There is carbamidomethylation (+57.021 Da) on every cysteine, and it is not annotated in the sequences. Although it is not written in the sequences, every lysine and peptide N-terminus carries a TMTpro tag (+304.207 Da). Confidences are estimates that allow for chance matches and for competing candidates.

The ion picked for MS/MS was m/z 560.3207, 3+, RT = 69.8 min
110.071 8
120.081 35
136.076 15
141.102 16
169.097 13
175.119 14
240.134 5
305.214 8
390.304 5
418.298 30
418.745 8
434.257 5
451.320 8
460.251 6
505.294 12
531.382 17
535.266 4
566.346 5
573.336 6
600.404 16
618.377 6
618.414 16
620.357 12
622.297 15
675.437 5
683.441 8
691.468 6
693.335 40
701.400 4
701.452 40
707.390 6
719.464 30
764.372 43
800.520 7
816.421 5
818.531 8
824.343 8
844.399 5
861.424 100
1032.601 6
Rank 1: LLSTVPAASSCLR, very high, 99%
Modified residues: only the fixed ones; Calculated monoisotopic mass: 1677.9408 Da; Error: -0.3 ppm; Cleavages seen: 10 of 12; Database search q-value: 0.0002
Peak identities:
- 141.102: internal PA-CO
- 169.097: internal PA
- 175.119: y1
- 240.134: internal PAA
- 305.214: intact tag
- 390.304: a1
- 418.298: b1
- 531.382: b2
- 535.266: y4
- 600.404: b3-H2O
- 618.414: b3
- 622.297: y5
- 691.468: a4
- 693.335: y6
- 701.452: b4-H2O
- 719.464: b4
- 764.372: y7
- 800.520: b5-H2O
- 818.531: b5
- 844.399: y8-NH3
- 861.424: y8

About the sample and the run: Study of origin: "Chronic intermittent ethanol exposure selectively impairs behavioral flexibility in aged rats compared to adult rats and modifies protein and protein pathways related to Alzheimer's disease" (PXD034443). The sample analysed here came from Rattus norvegicus. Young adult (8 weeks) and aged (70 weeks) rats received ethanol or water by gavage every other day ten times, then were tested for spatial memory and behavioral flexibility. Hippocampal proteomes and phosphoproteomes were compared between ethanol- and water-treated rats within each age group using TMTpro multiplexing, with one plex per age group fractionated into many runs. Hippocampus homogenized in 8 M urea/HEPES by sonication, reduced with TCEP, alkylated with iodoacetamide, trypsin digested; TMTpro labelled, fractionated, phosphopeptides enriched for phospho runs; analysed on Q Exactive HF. Recorded for this sample: material: hippocampus; time: young adult (8 weeks old at start); tmt mix: ethanol gavage and water gavage rats; fraction: 17. Proteins were cut into peptides with trypsin. Recorded on Q Exactive HF.